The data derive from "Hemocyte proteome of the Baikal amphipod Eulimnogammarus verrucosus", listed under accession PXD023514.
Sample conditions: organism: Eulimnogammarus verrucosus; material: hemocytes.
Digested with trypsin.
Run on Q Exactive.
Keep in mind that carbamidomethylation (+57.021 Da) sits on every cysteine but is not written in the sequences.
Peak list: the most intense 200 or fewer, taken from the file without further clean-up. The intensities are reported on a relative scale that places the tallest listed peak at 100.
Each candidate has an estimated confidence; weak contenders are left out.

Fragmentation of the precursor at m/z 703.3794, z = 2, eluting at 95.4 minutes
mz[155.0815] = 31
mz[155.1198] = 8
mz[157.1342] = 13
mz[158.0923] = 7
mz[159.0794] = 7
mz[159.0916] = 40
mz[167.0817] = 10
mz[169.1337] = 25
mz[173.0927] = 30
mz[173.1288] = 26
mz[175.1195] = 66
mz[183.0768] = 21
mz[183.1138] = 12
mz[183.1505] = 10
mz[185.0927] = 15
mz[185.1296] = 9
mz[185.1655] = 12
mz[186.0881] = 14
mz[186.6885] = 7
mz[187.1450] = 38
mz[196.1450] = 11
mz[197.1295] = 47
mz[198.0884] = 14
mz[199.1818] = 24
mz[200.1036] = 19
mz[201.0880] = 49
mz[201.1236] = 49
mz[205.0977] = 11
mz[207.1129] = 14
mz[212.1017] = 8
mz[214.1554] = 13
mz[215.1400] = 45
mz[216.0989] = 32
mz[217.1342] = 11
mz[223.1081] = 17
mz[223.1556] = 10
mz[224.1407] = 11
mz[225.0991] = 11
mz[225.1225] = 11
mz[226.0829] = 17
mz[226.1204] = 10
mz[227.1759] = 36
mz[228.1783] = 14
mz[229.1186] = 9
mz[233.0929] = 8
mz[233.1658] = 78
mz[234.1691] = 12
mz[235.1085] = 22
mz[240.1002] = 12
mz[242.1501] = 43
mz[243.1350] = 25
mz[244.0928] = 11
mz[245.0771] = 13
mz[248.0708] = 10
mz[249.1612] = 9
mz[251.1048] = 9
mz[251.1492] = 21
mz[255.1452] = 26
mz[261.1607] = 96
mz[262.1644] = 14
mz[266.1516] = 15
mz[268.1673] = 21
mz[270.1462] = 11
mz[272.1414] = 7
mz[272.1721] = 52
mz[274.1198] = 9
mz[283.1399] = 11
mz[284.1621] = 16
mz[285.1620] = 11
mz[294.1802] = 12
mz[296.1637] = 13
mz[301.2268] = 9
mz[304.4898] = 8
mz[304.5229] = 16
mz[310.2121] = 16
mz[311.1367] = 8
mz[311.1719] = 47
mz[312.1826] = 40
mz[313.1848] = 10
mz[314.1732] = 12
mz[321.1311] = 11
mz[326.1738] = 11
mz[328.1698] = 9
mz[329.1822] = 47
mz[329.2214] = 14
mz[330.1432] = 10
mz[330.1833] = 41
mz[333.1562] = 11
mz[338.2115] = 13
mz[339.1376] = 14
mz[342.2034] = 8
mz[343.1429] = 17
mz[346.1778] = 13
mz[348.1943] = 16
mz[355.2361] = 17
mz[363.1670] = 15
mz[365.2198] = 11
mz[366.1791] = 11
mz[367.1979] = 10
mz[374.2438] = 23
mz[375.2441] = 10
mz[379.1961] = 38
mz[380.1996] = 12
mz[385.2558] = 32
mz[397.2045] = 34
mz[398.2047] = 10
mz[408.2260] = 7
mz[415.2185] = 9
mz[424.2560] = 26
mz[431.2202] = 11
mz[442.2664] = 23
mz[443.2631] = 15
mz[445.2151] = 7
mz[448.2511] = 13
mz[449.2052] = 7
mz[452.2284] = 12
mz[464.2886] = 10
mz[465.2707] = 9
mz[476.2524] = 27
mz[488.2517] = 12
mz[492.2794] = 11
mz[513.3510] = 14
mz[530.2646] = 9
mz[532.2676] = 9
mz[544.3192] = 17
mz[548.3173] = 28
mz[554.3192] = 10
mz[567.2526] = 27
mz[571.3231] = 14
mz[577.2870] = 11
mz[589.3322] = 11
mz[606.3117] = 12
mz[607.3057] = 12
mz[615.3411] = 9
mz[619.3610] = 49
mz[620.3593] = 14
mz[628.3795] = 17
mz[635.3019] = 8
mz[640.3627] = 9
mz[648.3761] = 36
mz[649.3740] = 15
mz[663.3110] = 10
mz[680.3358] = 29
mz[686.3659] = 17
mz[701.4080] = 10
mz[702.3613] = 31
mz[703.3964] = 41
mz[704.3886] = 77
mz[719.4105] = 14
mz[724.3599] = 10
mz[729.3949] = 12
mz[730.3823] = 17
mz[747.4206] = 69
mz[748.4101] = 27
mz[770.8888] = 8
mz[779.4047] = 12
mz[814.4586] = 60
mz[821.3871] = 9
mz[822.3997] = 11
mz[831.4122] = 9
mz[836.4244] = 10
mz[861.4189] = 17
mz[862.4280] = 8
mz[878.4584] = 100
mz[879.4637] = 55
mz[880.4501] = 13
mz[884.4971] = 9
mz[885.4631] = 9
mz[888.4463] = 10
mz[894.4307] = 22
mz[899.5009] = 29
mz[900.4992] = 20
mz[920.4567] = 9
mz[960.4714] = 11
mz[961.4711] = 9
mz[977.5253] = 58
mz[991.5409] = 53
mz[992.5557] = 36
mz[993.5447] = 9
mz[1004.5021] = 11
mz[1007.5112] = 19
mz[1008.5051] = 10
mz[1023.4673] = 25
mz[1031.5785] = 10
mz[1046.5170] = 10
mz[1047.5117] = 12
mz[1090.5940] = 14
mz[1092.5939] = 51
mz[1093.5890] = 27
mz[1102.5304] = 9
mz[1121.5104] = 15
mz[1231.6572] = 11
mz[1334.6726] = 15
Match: EALTLMQAYLPR
Confidence in the match: high, 99%
PTMs: none
Elemental formula: C63H104N16O18S
Calculated monoisotopic mass: 1404.7435 Da
Precursor error: +0.5 ppm
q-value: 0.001
Annotated peaks: 158.0923 y1-NH3, 173.0927 a2, 175.1195 y1, 183.0768 b2-H2O, 201.0880 b2, 255.1452 y2-NH3, 272.1721 y2, 296.1637 b3-H2O, 314.1732 b3, 328.1698 internal TLM-H2O, 346.1778 internal TLM, 348.1943 internal AYL, 363.1670 internal QAY, 385.2558 y3, 397.2045 b4-H2O, 398.2047 b4-H2O M+1, 415.2185 b4, 431.2202 y7-NH3++, 476.2524 internal QAYL, 548.3173 y4, 619.3610 y5, 620.3593 y5 M+1, 730.3823 y6-NH3, 747.4206 y6, 861.4189 y7-NH3, 862.4280 y7-NH3 M+1, 878.4584 y7, 879.4637 y7 M+1, 991.5409 y8, 1092.5939 y9, 1093.5890 y9 M+1, 1231.6572 b11